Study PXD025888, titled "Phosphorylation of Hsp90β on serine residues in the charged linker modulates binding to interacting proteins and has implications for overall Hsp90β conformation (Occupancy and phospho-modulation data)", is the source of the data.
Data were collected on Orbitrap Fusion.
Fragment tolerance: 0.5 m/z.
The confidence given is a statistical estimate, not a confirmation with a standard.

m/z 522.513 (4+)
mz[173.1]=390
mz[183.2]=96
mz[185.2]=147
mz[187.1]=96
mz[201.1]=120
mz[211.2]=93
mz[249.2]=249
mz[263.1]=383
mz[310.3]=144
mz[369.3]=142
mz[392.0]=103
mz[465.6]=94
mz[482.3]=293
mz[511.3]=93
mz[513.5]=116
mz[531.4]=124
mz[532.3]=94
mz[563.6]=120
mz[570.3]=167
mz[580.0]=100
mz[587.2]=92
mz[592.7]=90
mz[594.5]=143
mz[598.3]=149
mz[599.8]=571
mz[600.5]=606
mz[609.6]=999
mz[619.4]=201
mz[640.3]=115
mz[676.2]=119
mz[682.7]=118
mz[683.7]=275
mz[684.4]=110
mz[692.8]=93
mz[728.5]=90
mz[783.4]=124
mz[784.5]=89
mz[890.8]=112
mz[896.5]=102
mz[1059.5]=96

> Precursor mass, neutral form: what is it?
2086.023 Da, found by subtracting 1.00728 from the m/z and multiplying the difference by 4.

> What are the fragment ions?
185.2 [y1], 249.2 [a2], 310.3 [y5++], 369.3 [y3], 465.6 [b8++], 482.3 [y4], 580.0 [y9++], 619.4 [y5], 896.5 [y7], 1059.5 [y8]

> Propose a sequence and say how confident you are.
YLQAHTQSVYNYHLSPR[Label:13C(6)15N(4)] [high, 99%]

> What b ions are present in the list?
b8.

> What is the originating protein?
ETS domain-containing transcription factor ERF (ERF, P50548), residues 313 to 329.